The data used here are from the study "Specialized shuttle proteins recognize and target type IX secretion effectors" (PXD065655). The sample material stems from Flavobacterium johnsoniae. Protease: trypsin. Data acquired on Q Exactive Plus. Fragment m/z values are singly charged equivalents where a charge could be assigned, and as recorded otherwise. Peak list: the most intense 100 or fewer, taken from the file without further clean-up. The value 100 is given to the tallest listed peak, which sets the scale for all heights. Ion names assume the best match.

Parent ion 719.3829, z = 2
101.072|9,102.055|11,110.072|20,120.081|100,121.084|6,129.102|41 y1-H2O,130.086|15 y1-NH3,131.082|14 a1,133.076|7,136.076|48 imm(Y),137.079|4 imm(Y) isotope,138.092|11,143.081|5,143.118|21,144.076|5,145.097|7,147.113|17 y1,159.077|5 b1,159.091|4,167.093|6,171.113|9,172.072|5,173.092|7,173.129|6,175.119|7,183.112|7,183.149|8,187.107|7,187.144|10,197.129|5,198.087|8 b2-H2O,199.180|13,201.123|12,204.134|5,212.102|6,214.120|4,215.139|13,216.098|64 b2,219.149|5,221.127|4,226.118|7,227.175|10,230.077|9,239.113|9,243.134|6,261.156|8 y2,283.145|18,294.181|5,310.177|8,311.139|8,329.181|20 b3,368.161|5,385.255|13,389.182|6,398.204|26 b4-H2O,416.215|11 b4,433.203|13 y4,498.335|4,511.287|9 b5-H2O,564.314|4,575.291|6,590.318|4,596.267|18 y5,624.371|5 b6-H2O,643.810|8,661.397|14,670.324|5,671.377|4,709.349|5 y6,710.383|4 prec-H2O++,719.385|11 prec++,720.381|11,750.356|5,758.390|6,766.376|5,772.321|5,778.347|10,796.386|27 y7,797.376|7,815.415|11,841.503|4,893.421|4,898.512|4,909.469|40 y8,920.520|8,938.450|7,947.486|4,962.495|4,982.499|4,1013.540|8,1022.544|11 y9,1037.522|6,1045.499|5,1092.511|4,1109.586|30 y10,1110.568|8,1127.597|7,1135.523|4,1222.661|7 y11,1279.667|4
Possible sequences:
* [+57.0215]-TGLSIISLYGDNK - good, 85%
Chemical formula: C63H104N16O22 | Theoretical neutral mass: 1436.7511 Da | Intensity explained: 42% | Bonds covered: 11 of 12 | Protein match: Uncharacterized conserved protein YbbC, DUF1343 family (SAMN05444388_102378, A0A1M5J472) | Protein positions: 115-127 | Neutral mass: 1436.751 Da | Order not shown by the fragments: G10-D11